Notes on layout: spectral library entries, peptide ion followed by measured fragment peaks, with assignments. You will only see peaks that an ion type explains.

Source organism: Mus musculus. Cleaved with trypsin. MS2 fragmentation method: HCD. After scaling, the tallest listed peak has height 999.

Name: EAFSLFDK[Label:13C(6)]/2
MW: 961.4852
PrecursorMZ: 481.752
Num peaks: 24
84.045 43 E-H2O immonium
86.097 250 L/I immonium
102.056 68 a1
120.082 999 F immonium
135.123 119 y1-H2O
136.107 94 y1-NH3
153.133 169 y1
173.093 116 a2
173.129 59 int(SL-CO)
183.077 88 b2-H2O
201.088 50 b2
201.124 69 int(SL)
207.114 78 int(FS-CO)
217.098 59 int(FS-H2O)
235.108 61 int(FS)
250.151 29 y2-H2O
268.161 198 y2
330.145 22 b3-H2O
376.186 11 int(LFD)
415.229 189 y3
417.181 18 b4-H2O
528.314 81 y4
615.345 117 y5
762.411 32 y6
Conf.: 99%

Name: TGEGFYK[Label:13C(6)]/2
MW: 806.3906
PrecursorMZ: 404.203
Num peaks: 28
102.055 285 E immonium
120.081 601 F immonium
131.082 506 a2
135.122 687 y1-H2O
136.076 942 Y immonium
136.106 457 y1-NH3
141.066 156 b2-H2O
153.133 630 y1
159.077 778 b2
169.061 51 int(GE-H2O)
177.102 169 int(GF-CO)
187.071 371 int(GE)
205.097 94 int(GF)
244.093 289 int(GEG)
270.108 48 b3-H2O
288.119 29 b3
298.186 144 y2-H2O
316.196 999 y2
327.130 32 b4-H2O
334.140 97 int(EGF)
368.159 25 int(GFY)
391.162 100 int(GEGF)
463.264 122 y3
520.287 483 y4
631.318 119 y5-H2O
649.330 178 y5
688.337 27 y6-H2O
706.351 463 y6
Conf.: 99%

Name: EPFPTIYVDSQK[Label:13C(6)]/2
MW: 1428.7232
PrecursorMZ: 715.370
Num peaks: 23
120.081 999 F immonium
135.123 225 y1-H2O
136.076 169 Y immonium
136.106 71 y1-NH3
153.133 166 y1
187.145 52 int(TI-CO)
199.108 371 a2
209.092 166 b2-H2O
215.139 37 int(TI)
216.099 33 int(SQ)
217.134 113 int(PF-CO)
227.103 128 b2
245.129 36 int(PF)
346.176 40 a3
368.224 277 y3
465.237 35 y4-H2O
475.253 59 int(PTIY)
483.251 148 y4
582.319 118 y5
745.385 337 y6
858.464 179 y7
959.511 133 y8
1056.572 216 y9
Conf.: 99%

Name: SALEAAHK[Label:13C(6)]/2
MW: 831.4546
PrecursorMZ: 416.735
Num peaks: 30
102.055 26 E immonium
110.072 560 H immonium
131.082 999 a2
135.122 207 y1-H2O
136.107 151 y1-NH3
153.133 151 y1
157.134 275 int(AL-CO)
159.077 443 b2
181.108 20 int(AH-CO)
185.129 29 int(AL)
209.104 106 int(AH)
215.139 118 int(LE-CO)
243.134 82 int(LE)
244.165 29 a3
272.161 27 b3
272.181 257 y2-H2O
280.140 101 int(AAH)
290.192 339 y2
314.171 61 int(ALE)
337.701 45 y6 2+
343.218 19 y3-H2O
361.229 79 y3
409.183 137 int(EAAH)
414.255 24 y4-H2O
432.267 284 y4
543.298 130 y5-H2O
561.309 305 y5
656.383 18 y6-H2O
674.393 262 y6
745.428 20 y7
Conf.: 99%

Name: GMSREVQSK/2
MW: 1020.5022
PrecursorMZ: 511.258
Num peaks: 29
101.071 130 Q immonium
101.108 51 K immonium
102.055 55 E immonium
104.053 32 M immonium
112.087 31 R-NH3 immonium
129.102 999 y1-H2O
130.086 576 y1-NH3
147.113 582 y1
161.074 189 a2
189.069 64 b2
216.134 188 y2-H2O
217.118 30 y2-NH3
234.145 485 y2
344.192 81 y3-H2O
345.177 105 y3-NH3
417.227 49 y7 2+
432.201 90 b4
502.253 64 precursor-H2O 2+
502.744 54 precursor-NH3 2+
533.251 129 a5
561.246 223 b5
632.319 280 a6
660.314 322 b6
760.377 229 a7
788.372 354 b7
816.419 74 y7-NH3
833.451 90 y7
847.410 181 a8
875.403 81 b8
Conf.: 99%